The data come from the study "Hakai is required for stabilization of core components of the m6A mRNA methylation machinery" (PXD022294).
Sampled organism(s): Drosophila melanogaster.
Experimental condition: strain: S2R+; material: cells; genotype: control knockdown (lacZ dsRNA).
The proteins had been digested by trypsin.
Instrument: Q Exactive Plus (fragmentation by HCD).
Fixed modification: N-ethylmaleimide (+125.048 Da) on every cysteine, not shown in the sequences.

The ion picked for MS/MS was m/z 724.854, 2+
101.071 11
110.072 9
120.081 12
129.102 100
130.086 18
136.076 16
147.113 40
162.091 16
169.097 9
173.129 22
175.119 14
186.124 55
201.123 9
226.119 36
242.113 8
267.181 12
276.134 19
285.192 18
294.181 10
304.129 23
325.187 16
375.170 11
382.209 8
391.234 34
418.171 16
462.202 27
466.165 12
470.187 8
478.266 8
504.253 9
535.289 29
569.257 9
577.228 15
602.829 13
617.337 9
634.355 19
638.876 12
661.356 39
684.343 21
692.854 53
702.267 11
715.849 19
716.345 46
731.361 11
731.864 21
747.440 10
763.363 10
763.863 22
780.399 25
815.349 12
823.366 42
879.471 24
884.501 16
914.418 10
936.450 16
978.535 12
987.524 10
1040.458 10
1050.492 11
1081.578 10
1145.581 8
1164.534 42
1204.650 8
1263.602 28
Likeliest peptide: [Delta:H(2)C(2)]-YNNM[Oxidation]HIVGSPFK
Probability: 90%
Modifications: an acetaldehyde adduct on the N-terminus and oxidation on M4
Calculated mass: 1447.6918 Da
Neutral mass: 1447.693 Da
Order not shown by the fragments: Y1-N2
Marked peaks:
101.071 11 n/a
110.072 9 imm H
120.081 12 imm F
129.102 100 y1-H2O
130.086 18 y1-NH3
136.076 16 imm Y
147.113 40 y1
162.091 16 a1
169.097 9 n/a
173.129 22 n/a
175.119 14 n/a
186.124 55 n/a
201.123 9 n/a
226.119 36 n/a
242.113 8 internal GSP
267.181 12 n/a
276.134 19 a2
285.192 18 n/a
294.181 10 y2
304.129 23 b2
325.187 16 n/a
375.170 11 n/a
382.209 8 n/a
391.234 34 y3
418.171 16 b3
462.202 27 n/a
466.165 12 n/a
470.187 8 n/a
478.266 8 y4
504.253 9 n/a
535.289 29 y5
569.257 9 b10-H2O 2+
577.228 15 n/a
602.829 13 n/a
617.337 9 n/a
634.355 19 y6
638.876 12 n/a
661.356 39 n/a
684.343 21 n/a
692.854 53 p-CH4SO 2+
702.267 11 b5
715.849 19 p-H2O 2+
716.345 46 p-NH3 2+
731.361 11 n/a
731.864 21 n/a
747.440 10 y7
763.363 10 n/a
763.863 22 n/a
780.399 25 n/a
815.349 12 b6
823.366 42 n/a
879.471 24 n/a
884.501 16 y8
914.418 10 b7
936.450 16 n/a
978.535 12 n/a
987.524 10 n/a
1040.458 10 b9-H2O
1050.492 11 n/a
1081.578 10 y10-CH4SO
1145.581 8 y10
1164.534 42 n/a
1204.650 8 n/a
1263.602 28 n/a